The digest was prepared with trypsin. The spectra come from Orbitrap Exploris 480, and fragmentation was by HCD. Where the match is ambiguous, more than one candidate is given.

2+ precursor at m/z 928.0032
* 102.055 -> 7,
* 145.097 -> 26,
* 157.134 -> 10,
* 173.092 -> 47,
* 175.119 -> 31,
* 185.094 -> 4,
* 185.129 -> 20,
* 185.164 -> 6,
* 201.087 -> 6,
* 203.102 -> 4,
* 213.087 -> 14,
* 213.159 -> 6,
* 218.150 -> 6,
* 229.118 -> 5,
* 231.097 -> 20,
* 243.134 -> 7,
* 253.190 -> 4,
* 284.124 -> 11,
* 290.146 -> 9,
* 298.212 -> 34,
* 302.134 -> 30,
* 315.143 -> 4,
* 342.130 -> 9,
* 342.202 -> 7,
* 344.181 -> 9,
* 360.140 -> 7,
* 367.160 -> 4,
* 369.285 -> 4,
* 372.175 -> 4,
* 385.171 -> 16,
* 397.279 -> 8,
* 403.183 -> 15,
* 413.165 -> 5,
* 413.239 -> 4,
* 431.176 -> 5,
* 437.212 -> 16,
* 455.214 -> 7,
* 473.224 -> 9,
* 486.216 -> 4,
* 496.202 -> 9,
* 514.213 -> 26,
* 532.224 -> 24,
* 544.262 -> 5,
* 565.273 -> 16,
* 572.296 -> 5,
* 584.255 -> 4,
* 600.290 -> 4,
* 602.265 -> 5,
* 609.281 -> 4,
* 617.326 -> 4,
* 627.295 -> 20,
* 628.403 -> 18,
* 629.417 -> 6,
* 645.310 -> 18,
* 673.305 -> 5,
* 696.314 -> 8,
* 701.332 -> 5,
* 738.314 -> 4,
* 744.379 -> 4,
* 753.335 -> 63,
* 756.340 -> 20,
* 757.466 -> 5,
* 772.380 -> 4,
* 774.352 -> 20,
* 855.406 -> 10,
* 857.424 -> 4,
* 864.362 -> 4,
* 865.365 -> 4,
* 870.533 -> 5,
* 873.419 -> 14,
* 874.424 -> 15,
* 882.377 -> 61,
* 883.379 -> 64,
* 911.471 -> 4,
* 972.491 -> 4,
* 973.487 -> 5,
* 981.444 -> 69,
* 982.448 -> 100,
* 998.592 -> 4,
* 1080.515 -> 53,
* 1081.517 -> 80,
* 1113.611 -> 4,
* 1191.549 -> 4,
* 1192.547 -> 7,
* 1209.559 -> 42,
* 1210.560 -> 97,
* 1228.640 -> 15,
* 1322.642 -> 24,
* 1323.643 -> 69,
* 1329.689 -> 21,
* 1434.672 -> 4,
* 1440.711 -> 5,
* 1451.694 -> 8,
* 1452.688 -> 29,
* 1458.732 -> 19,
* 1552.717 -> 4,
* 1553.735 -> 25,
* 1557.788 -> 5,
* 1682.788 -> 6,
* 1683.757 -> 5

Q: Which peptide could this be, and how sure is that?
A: AILVETDDQIEPLTVAK
Confidence: high, 99%

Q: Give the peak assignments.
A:
218.150,y2
628.403,y6
870.533,y8
998.592,y9
1113.611,y10
1228.640,y11
1329.689,y12
1458.732,y13
1557.788,y14
185.129,b2
298.212,b3
397.279,b4
857.424,b8
1440.711,y13-18
157.134,a2
369.285,a4
102.055,E immonium
Apparently also in the isolation window: TAETELEVVEGMQFDR, 2+, precursor 927.43. Ions: b2 173.092, y1 175.119, y2 290.146, b3 302.134, b4 403.183, y3 437.212, b5 532.224, y4 565.273, b6 645.310, y5 696.314, y6 753.335, b7 774.352, b8 873.419, y7 882.377, b9 972.491, y8 981.444, y9 1080.515, y10 1209.559, y11 1322.642